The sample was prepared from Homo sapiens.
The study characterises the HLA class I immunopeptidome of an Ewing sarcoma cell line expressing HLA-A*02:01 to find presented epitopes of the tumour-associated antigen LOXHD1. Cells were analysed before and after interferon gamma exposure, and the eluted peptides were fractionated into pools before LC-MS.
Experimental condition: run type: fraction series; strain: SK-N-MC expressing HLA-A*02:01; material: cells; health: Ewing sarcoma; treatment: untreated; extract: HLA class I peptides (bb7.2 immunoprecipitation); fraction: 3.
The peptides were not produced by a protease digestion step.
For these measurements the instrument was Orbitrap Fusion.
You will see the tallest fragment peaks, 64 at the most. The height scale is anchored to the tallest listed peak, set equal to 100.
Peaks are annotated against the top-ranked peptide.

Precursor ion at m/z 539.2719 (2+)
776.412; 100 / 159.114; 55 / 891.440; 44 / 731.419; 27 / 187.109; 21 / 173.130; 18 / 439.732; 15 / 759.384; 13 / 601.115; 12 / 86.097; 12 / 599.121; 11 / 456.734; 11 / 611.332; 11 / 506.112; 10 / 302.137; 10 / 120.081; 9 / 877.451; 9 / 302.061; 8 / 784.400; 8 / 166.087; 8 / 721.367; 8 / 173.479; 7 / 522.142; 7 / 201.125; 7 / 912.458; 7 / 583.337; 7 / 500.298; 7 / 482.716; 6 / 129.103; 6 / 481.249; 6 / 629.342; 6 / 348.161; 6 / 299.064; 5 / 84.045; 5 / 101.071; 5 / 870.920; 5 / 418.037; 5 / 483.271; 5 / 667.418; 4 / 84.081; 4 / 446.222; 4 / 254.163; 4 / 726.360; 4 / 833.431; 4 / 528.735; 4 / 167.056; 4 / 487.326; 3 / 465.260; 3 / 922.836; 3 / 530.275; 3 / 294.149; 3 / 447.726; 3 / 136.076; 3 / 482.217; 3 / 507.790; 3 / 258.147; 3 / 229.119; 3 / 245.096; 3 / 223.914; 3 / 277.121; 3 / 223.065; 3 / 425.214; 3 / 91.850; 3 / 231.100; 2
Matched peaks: 84.045 imm. Q-NH3; 101.071 imm. Q; 120.081 imm. F; 159.114 a2; 166.087 y1; 187.109 b2; 254.163 internal PR; 277.121 y2-NH3; 294.149 y2; 302.137 b3; 446.222 y7++; 447.726 b8-H2O++; 456.734 b8++; 483.271 internal PRQT; 611.332 internal PRQTQ; 759.384 y6-NH3; 776.412 y6; 784.400 b7; 891.440 y7; 912.458 b8
Candidates, best first:
1. SVDPRQTQF (confidence 0.95)
Modifications: none; Precursor mass error: +3.9 ppm; Bond coverage: 4 of 8; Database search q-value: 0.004; Protein match: Pre-mRNA-processing factor 6 (PRPF6, O94906); Species: Homo sapiens; Order taken from the database: S1-V2, P4-T7